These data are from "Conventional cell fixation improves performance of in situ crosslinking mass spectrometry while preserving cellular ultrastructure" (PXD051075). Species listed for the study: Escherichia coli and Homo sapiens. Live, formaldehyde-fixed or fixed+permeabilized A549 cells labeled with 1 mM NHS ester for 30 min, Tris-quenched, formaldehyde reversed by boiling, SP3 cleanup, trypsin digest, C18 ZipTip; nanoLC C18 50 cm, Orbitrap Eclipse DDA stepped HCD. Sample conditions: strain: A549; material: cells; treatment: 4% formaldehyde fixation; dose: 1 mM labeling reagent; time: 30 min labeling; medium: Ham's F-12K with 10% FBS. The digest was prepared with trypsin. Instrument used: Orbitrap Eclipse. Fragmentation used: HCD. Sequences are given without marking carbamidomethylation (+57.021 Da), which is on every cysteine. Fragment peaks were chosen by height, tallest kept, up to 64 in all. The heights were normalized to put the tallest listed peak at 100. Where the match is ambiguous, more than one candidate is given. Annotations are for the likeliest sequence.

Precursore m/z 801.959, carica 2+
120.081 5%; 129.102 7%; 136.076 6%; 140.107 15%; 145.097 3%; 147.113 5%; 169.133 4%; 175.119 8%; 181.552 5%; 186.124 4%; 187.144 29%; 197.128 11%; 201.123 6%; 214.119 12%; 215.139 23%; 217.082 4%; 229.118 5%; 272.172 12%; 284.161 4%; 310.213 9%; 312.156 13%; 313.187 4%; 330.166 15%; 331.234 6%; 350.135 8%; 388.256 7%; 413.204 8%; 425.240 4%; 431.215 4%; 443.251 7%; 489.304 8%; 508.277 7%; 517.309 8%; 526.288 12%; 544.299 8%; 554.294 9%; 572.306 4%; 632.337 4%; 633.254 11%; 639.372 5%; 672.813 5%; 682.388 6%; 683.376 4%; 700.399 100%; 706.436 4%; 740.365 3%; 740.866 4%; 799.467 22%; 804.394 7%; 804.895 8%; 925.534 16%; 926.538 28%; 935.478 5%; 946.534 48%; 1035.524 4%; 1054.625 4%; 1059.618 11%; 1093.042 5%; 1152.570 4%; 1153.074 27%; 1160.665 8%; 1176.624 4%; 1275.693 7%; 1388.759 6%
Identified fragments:
147.113,y1
331.234,y2
388.256,y3
489.304,y4
700.399,y6
799.467,y7
946.534,y8
1059.618,y9
1160.665,y10
1275.693,y11
215.139,b2
443.251,b4
544.299,b5
129.102,y1-H2O
682.388,y6-H2O
683.376,y6-NH3
197.128,b2-H2O
310.213,b3-H2O
425.240,b4-H2O
526.288,b5-H2O
639.372,b6-H2O
187.144,a2
201.123,internal-LD-CO
217.082,internal-DT
229.118,internal-LD
312.156,internal-TLD-H2O
330.166,internal-TLD
431.215,internal-TLDT
554.294,internal-PNTGK[Propionyl]
120.081,imm F
Rank 1: LTLDTIFVPNTGK[Propionyl]K (confidence 90%)
Modifications: propionylation on K13 | Calculated mass: 1601.9029 Da | Backbone bonds with an ion: 11 of 13 | Protein match: Non-selective voltage-gated ion channel VDAC3 (VDAC3, Q9Y277) | Position in protein: 97-110 | Neutral mass: 1601.903 Da